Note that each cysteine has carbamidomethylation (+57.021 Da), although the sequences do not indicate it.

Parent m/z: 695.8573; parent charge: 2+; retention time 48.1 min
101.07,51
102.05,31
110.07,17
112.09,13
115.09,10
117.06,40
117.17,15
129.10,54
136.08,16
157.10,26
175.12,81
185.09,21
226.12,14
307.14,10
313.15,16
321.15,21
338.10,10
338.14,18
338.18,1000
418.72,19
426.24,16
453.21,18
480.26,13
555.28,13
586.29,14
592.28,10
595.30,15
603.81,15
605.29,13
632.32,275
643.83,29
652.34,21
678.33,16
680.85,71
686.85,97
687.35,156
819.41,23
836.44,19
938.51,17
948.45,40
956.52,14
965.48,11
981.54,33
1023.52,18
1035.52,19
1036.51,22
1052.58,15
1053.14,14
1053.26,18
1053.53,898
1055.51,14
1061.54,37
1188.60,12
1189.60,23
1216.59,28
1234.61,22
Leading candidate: SPQLENLRDYR
Chance of being right: 99%
Competing matches: none found
Modified residues: none; Share of listed intensity explained: 80%; Backbone bonds with an ion: 8 of 10; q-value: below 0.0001; Order not fixed by the main ion series: N6-R8
Peak labels: 101.07 = Q immonium | 102.05 = E immonium | 112.09 = R-NH3 immonium | 136.08 = Y immonium | 157.10 = a_2 | 175.12 = y_1 | 185.09 = b_2 | 226.12 = int PQ | 313.15 = b_3 | 321.15 = y_2-NH3 | 338.18 = y_2 | 418.72 = y_6++ | 426.24 = b_4 | 453.21 = y_3 | 555.28 = b_5 | 592.28 = y_4-NH3 | 595.30 = y_9-NH3++ | 603.81 = y_9++ | 643.83 = y_10-NH3++ | 652.34 = y_10++ | 686.85 = precursor-H2O++ | 687.35 = precursor-NH3++ | 819.41 = y_6-NH3 | 836.44 = y_6 | 938.51 = b_8 | 948.45 = y_7-NH3 | 965.48 = y_7 | 1035.52 = b_9-H2O | 1036.51 = b_9-NH3 | 1053.53 = b_9 | 1061.54 = y_8-NH3 | 1188.60 = y_9-H2O | 1189.60 = y_9-NH3 | 1216.59 = b_10

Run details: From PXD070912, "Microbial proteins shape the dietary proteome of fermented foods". Recorded for this sample: material: tempeh; extract: SDS lysate, S-Trap tryptic peptides. Proteins were cut into peptides with trypsin. Acquired on Orbitrap Exploris 480 with HCD.